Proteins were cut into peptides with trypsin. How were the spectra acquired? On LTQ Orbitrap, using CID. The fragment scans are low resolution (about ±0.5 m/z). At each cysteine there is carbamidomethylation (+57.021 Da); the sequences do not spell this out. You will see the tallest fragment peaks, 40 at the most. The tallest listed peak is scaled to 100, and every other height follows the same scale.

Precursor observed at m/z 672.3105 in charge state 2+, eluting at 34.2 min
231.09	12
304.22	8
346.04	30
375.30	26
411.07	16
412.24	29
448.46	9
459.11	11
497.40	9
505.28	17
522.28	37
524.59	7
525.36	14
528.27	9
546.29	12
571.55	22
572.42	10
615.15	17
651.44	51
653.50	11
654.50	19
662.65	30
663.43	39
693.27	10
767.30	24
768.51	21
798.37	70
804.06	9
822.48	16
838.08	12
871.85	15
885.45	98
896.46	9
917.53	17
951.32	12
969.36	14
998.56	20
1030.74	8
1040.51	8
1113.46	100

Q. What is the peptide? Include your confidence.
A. TEDLSFEFAER
Confidence: very high
Could also be: -

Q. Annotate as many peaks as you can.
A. 231.09 (b2), 304.22 (y2), 346.04 (b3), 375.30 (y3), 459.11 (b4), 505.28 (y4-NH3), 522.28 (y4), 528.27 (b5-H2O), 546.29 (b5), 651.44 (y5), 663.43 (parent-H2O^2), 693.27 (b6), 798.37 (y6), 822.48 (b7), 885.45 (y7), 951.32 (b8-H2O), 969.36 (b8), 998.56 (y8), 1040.51 (b9), 1113.46 (y9)

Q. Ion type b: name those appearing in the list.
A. b2, b3, b4, b5, b6, b7, b8 and b9.